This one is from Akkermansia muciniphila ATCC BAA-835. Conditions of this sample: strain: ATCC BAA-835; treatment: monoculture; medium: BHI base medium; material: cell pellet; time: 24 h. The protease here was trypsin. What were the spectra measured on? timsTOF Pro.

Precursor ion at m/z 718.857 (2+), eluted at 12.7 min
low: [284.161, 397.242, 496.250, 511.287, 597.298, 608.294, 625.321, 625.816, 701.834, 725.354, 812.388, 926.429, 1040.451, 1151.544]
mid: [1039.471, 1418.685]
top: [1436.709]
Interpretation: PSVLNNSQTSFSR
Posterior probability: 90%
Modifications: none; Share of listed intensity explained: 87%; Observed mass: 1435.699 Da; Order taken from the database: P1-V3, S10-R13
Annotation: 284.161 [b3] | 397.242 [b4] | 496.250 [y4] | 511.287 [b5] | 597.298 [y5] | 625.321 [b6] | 725.354 [y6] | 812.388 [y7] | 926.429 [y8] | 1436.709 [precursor]